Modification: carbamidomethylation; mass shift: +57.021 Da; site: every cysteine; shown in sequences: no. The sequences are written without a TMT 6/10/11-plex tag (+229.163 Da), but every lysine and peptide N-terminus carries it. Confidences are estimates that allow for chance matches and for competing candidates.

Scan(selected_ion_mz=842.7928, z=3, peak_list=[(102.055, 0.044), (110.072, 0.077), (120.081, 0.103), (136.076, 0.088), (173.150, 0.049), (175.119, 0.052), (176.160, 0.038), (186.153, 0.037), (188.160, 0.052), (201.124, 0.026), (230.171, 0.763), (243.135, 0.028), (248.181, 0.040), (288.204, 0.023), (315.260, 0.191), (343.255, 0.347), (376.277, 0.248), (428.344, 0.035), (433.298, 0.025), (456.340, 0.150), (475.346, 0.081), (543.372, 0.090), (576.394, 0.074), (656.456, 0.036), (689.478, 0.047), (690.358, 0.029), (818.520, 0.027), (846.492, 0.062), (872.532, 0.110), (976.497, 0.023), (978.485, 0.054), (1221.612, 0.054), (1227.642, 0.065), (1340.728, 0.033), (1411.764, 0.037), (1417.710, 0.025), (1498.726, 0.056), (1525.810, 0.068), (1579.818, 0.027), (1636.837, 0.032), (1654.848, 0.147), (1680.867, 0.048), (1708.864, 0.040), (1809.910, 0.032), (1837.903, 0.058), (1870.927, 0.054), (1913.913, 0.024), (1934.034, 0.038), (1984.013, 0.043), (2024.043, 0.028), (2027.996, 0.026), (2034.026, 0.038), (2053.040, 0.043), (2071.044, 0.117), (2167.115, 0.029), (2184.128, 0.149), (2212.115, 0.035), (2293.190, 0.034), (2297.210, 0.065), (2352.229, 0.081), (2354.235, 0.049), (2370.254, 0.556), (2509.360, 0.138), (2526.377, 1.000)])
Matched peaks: 376.277 y1 +K; 475.346 y2 +V; 576.394 y3 +T; 689.478 y4 +L; 818.520 y5 +E; 1227.642 y9; 1340.728 y10 +L; 1411.764 y11 +A; 1525.810 y12 +N; 1654.848 y13 +E; 1870.927 y15 +TD; 1984.013 y16 +L; 2071.044 y17 +S; 2184.128 y18 +I; 343.255 b1 +L; 456.340 b2 +I; 543.372 b3 +S; 656.456 b4 +L; 872.532 b6 +TD; 1708.864 b14; 1837.903 b15 +E; 1636.837 y13-H2O; 2053.040 y17-H2O; 2167.115 y18-NH3; 2034.026 b17-H2O; 315.260 a1; 428.344 a2; 1680.867 a14; 1809.910 a15; 2526.377 p; 102.055 immonium E; 230.171 intact tag
Candidate: LISLTDENALSGNEELTVK, carrying a sodium ion in place of a proton (+21.982 Da) at an undetermined site
ID confidence: probable, 90%
Precursor neutral mass: 2525.357 Da

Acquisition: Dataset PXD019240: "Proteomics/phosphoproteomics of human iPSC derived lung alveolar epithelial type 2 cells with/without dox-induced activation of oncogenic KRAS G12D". Species: Homo sapiens. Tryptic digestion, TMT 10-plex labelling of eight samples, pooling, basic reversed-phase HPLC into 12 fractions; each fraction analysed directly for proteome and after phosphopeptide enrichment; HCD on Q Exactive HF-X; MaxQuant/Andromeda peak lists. Sample details: strain: iPSC line with NKX2-1 GFP and SFTPC tdTomato reporters; material: iPSC-derived alveolar epithelial type 2 cells; genotype: doxycycline-inducible KRAS G12D in AAVS1; extract: whole proteome; tmt mix: doxycycline vs vehicle. Proteins were proteolysed with trypsin. The instrument was Q Exactive HF-X. Processing: isotope clusters collapsed and converted to charge 1; other peaks left as measured.